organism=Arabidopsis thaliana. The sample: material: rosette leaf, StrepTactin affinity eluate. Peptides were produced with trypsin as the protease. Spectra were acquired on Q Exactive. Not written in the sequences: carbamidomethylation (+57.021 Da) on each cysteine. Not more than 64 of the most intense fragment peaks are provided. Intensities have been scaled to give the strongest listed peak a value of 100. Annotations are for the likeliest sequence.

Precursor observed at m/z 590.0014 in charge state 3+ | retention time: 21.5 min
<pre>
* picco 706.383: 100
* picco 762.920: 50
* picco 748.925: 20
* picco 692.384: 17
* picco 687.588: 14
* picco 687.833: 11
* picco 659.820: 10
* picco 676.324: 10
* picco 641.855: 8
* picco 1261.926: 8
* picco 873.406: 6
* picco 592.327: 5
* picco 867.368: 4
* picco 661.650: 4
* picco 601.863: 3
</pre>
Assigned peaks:
b12^2: 706.38
b13^2: 762.92
b11^2: 641.86
b10^2: 592.33
Putative peptide: MRGDQLVRVQVEIPK
Confidence in the match: probable, 90%
Modifications: none | Mass error: -0.1 ppm | Explained intensity: 61% | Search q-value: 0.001 | Measured neutral mass: 1766.982 Da